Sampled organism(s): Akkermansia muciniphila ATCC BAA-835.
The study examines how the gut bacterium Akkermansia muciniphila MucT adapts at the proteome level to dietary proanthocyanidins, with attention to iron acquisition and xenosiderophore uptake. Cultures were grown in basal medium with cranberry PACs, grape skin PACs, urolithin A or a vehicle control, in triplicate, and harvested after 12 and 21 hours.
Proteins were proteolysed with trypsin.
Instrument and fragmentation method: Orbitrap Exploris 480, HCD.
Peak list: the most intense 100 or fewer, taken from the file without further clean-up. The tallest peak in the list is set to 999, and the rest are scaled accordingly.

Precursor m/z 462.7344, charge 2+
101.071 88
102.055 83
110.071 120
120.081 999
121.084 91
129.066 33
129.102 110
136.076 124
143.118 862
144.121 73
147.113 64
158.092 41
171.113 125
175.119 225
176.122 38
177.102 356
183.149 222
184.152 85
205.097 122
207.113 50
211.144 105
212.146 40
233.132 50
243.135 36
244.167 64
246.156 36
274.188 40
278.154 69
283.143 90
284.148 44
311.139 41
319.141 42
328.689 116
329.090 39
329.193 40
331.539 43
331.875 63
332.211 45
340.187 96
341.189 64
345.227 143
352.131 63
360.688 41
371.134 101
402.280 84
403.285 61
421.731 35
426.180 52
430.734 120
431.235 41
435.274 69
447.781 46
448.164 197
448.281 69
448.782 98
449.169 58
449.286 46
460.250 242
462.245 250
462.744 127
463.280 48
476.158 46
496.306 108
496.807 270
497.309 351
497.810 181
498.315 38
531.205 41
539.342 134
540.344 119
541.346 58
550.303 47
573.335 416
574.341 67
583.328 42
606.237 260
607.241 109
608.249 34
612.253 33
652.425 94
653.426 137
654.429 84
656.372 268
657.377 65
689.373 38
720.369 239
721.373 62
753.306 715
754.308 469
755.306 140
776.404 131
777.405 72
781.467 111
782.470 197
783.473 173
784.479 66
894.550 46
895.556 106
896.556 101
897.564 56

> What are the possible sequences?
1. GFM[+15.9949]LDVAR (near certain)

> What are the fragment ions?
- 120.08: Imm-F
- 121.08: Imm-F 13C
- 158.09: y1-NH3
- 175.12: y1
- 176.12: y1 13C
- 177.10: a2
- 205.10: b2
- 246.16: y2
- 328.69: y6-CH4SO^2+
- 329.19: y6-CH4SO^2+ 13C
- 345.23: y3
- 352.13: b3
- 360.69: y6^2+
- 430.73: p-CH4SO^2+
- 431.24: p-CH4SO^2+ 13C
- 460.25: y4
- 573.34: y5
- 574.34: y5 13C
- 656.37: y6-CH4SO
- 657.38: y6-CH4SO 13C
- 720.37: y6
- 721.37: y6 13C
Further peaks fit a co-eluting peptide: FYNGEQIPLELHKVR, 4+, precursor 461.50. Ions: y2 274.19, b2 311.14, y3 402.28, y4 539.34, y5 652.43, y6 781.47, y7 894.55